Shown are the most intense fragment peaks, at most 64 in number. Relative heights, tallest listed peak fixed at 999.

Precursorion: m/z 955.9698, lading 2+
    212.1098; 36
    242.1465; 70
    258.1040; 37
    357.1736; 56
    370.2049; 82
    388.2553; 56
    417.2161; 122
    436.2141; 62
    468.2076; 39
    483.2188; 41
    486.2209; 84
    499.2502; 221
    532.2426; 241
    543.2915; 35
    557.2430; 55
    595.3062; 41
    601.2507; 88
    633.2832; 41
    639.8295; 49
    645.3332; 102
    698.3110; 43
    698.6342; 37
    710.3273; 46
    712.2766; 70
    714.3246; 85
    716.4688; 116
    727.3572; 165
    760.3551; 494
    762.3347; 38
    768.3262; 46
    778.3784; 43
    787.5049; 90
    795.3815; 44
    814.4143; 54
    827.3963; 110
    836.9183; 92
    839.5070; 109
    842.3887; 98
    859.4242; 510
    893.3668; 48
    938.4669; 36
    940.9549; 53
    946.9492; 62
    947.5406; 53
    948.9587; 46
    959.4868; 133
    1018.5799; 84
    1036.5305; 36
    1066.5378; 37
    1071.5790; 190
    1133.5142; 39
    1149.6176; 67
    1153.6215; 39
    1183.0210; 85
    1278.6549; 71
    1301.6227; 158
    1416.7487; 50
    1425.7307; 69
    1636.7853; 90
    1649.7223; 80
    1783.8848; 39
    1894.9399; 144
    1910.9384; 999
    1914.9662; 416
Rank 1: (+42.01)-SQVEFEMAC(+57.02)ASLKQLK - 0.99
Mods: acetylation on the N-terminus and carbamidomethylation on C9
Chemical formula: C82H135N21O27S2
Calculated mass: 1909.9278 Da
Mass error: -1.4 ppm
Cleavages seen: 10 of 15
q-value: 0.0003
Source protein: Diazepam-binding inhibitor-like 5 (Dbil5, O09035)
Position in protein: 2-17
Order not fixed by the main ion series: S1-Q2, S11-K13, Q14-K16
Assigned peaks: 1910.9384: precursor | 716.4688: y6 | 787.5049: y7 | 1636.7853: y14-NH3 | 1018.5799: y9 | 486.2209: b4 | 1278.6549: y11 | 1425.7307: y12 | 1149.6176: y10 | 946.9492: precursor-H2O^2 | 388.2553: y3 | 357.1736: b3 | 947.5406: y8 | 639.8295: y11^2 | 893.3668: b7 | 633.2832: b5 | 468.2076: b4-H2O | 762.3347: b6 | 258.1040: b2

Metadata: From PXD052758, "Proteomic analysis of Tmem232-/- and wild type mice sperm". Sampled organism(s): Mus musculus. Sample conditions: material: sperm from caudal epididymis; time: 8 weeks old; multiplexed genotypes: Tmem232 knockout and wild type. Enzymatic digestion was performed using trypsin. Note that the instrument was timsTOF Pro. Charge deconvolution was applied to those fragments whose charge was readable.